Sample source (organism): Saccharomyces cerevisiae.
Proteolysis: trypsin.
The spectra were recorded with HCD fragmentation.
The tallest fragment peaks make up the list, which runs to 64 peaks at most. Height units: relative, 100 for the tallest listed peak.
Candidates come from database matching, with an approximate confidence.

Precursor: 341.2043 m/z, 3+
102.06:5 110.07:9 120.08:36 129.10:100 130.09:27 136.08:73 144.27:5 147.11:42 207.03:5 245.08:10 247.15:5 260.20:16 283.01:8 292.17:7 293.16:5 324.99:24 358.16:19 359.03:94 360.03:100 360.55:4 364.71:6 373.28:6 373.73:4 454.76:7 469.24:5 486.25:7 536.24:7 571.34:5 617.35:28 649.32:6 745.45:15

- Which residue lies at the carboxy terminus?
  Lysine, symbol K.

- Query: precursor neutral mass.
  1020.591 Da, the result of (m/z minus 1.00728) times 3.

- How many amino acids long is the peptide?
  Residue count: 8.

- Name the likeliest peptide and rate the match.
  LYKDEIIK
Assignment confidence: firm

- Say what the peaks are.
  102.06 is imm. E, 129.10 is y(1)-H2O, 130.09 is y(1)-NH3, 136.08 is imm. Y, 147.11 is y(1), 260.20 is y(2), 358.16 is DEI internal, 364.71 is y(6)-NH3²⁺, 373.28 is y(3), 454.76 is y(7)²⁺, 536.24 is YKDE internal, 617.35 is y(5), 649.32 is b(5), 745.45 is y(6)

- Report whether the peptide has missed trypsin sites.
  1, after K3.